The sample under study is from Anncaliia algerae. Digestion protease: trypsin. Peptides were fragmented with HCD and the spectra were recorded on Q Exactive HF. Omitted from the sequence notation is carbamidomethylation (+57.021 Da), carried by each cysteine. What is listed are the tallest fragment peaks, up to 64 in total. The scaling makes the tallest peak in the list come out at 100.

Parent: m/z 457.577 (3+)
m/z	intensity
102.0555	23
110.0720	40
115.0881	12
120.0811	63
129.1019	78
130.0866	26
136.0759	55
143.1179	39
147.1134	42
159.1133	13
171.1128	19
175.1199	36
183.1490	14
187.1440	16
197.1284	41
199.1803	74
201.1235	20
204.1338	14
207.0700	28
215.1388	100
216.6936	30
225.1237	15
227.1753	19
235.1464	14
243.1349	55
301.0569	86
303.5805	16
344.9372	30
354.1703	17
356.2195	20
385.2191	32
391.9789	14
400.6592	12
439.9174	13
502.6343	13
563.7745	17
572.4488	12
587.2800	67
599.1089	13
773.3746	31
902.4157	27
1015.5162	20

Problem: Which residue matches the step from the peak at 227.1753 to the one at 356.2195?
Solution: The separation is 129.0442, consistent with glutamate (E) at residue mass 129.0426.

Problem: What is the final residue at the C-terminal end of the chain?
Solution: Lysine, written K.

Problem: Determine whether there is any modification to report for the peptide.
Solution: No, there is none to report.

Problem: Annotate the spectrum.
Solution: immonium E (102.0555), immonium H (110.0720), y1-H2O (129.1019), y1-NH3 (130.0866), y1 (147.1134), a2 (199.1803), b2 (227.1753), b3 (356.2195), y3 (385.2191), y10-H2O 2+ (563.7745), y5 (587.2800), y7 (773.3746), y8 (902.4157), y9 (1015.5162)

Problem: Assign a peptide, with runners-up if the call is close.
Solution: ILELESVSDTHK
Est. probability: 99%